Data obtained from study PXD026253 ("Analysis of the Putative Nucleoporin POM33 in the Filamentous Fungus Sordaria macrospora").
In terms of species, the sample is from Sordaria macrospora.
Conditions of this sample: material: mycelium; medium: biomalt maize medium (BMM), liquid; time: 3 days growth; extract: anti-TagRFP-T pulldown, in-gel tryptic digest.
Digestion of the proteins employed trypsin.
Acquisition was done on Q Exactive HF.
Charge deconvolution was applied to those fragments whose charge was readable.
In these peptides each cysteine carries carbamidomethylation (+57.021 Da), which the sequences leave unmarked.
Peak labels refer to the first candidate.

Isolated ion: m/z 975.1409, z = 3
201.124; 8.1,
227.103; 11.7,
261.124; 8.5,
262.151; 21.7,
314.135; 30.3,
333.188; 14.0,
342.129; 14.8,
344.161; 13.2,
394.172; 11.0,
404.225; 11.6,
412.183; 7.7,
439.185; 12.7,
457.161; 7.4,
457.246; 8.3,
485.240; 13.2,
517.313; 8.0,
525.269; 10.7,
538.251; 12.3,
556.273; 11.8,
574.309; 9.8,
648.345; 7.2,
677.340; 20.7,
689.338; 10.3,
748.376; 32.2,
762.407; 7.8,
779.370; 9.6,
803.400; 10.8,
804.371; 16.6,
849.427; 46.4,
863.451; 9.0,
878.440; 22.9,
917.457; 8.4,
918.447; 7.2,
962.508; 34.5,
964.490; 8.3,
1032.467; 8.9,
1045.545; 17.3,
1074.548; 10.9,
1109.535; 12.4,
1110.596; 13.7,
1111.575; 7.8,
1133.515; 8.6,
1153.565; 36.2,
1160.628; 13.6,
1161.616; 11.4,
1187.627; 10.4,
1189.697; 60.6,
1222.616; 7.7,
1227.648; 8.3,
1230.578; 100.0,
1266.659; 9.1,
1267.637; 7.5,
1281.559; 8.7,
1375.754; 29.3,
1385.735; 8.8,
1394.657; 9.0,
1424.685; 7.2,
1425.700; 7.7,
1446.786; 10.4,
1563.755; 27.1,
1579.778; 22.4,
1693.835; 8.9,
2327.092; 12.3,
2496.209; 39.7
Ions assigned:
m/z 262.151: y2
m/z 333.188: y3
m/z 404.225: y4
m/z 517.313: y5
m/z 677.340: y6
m/z 748.376: y7
m/z 849.427: y8
m/z 962.508: y9
m/z 1109.535: y10
m/z 1222.616: y11
m/z 1563.755: y14
m/z 201.124: b2
m/z 1045.545: y10-CH4SO
m/z 342.129: S[+27.9949]EP internal
Candidate: LSLS[+27.9949]EPYTVAGVDPEDLM[+15.9949]LTACLAASR 0.15; [+27.9949]-LSLSEPYTVAGVDPEDLM[+15.9949]LTACLAASR 0.05; LSLSEPYT[+27.9949]VAGVDPEDLM[+15.9949]LTACLAASR 0.05
Localization is not certain.